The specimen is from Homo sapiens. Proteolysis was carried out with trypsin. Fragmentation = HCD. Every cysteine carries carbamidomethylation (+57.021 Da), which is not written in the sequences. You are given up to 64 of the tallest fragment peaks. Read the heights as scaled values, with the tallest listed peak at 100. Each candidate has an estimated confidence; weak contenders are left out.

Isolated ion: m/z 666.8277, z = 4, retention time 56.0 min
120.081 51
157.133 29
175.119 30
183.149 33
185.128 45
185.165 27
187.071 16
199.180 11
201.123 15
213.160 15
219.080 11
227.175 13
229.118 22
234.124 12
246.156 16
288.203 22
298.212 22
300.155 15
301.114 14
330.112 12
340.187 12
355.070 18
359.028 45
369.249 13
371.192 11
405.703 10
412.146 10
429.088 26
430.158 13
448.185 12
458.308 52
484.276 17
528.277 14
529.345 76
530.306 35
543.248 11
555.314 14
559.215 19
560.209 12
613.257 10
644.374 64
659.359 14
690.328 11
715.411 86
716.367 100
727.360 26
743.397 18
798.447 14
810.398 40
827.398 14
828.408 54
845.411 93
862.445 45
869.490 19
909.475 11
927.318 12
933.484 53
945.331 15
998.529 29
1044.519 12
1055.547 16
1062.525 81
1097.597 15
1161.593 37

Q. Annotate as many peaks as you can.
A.
  120.08 immonium F
  157.13 a2
  175.12 y1
  185.13 b2
  187.07 internal AD
  199.18 internal IL-CO
  201.12 internal TV
  219.08 internal AM(ox)
  227.18 internal IL
  229.12 internal VE
  288.20 y2
  298.21 b3
  300.16 internal LAD
  301.11 internal DAN
  369.25 b4
  371.19 internal ALAD
  430.16 internal EDAN
  448.19 internal DANF
  458.31 y4
  484.28 b5
  529.35 y5
  555.31 b6
  644.37 y6
  715.41 y7
  727.36 b8
  798.45 y8-CH4SO
  810.40 b9-H2O
  828.41 b9
  845.41 y8-NH3
  862.45 y8
  909.48 b10-H2O
  933.48 y9
  998.53 y10-CH4SO
  1044.52 y10-H2O
  1062.53 y10
  1097.60 y11-CH4SO
  1161.59 y11

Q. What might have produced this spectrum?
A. LALADAGDTVEDANFVEAM(ox)ADAGILR - very high, 99%

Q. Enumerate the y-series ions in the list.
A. y1, y2, y4, y5, y6, y7, y8, y9, y10 and y11.

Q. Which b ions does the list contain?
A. b2, b3, b4, b5, b6, b8 and b9.

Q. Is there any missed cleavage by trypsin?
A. Zero missed sites.

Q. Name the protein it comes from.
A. Leucine--tRNA ligase, cytoplasmic (LARS1, Q9P2J5), residues 741 to 766.